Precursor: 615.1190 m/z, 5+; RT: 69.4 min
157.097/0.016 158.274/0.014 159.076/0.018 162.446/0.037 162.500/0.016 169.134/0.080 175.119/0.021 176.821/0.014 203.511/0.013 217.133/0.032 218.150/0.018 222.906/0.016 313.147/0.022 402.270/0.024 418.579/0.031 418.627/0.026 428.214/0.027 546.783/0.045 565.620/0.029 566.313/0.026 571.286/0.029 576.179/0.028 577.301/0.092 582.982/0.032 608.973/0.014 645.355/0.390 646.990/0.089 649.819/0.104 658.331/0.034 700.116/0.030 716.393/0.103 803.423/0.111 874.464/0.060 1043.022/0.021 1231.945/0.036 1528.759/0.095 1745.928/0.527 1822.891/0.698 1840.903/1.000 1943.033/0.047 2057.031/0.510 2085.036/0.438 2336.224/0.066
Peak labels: 218.150 y2, 402.270 y4, 645.355 y7, 716.393 y8, 803.423 y9, 874.464 y10, 1528.759 b13, 1840.903 b16, 2085.036 b18, 1043.022 b18^2, 1822.891 b16-18, 2057.031 a18, 159.076 int AS, 313.147 int PSQ
Possible sequences: {"KKHDEAIHDVAFHPSQPFIASAGADALAK": "90%"}
Modifications: none | Error: -1.3 ppm | Explained intensity: 69% | Cleavages seen: 9 of 28 | Observed mass: 3070.559 Da | Order not shown by the fragments: K1-H13, P14-Q16, P17-F18, G23-D25, A26-L27, A28-K29

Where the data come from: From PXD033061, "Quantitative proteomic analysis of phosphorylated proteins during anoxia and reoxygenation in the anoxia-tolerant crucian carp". Sample from Carassius carassius. The study asks how protein phosphorylation in the brain and liver of the anoxia-tolerant crucian carp changes during anoxia and reoxygenation. Fish were kept 5 days in normoxia, 5 days in anoxia, or 5 days in anoxia followed by 1 day of reoxygenation, and phosphopeptides were quantified label-free. This deposit holds only brain runs. Recorded for this sample: material: brain; extract: phosphopeptides (TiO2 enrichment). Digested with trypsin. The instrument used was Q Exactive.